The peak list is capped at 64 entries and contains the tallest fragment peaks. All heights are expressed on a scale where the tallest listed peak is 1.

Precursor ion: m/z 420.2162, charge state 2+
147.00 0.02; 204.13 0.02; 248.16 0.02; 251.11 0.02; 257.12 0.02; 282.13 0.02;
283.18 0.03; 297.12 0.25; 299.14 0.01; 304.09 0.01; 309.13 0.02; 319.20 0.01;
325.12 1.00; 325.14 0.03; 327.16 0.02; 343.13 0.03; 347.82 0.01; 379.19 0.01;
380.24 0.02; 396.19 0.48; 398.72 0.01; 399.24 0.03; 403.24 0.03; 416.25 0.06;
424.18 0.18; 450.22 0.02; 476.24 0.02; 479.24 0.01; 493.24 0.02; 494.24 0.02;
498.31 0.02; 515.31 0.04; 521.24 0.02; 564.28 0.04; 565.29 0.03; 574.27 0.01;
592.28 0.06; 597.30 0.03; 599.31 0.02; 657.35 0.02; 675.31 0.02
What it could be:
1. [Acetyl]-AFYPATK (fair)
Explained peaks:
396.19  a3
424.18  b3
592.28  b5
416.25  y4
248.16  y2
521.24  b4
675.31  b6-18
493.24  a4
574.27  b5-18
319.20  y3

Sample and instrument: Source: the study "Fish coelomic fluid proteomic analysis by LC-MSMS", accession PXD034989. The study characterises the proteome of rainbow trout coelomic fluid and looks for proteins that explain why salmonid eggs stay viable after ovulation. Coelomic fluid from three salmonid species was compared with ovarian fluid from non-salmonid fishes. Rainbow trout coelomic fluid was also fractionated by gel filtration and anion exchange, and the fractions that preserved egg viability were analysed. Digestion was done with trypsin. The data come from timsTOF Pro.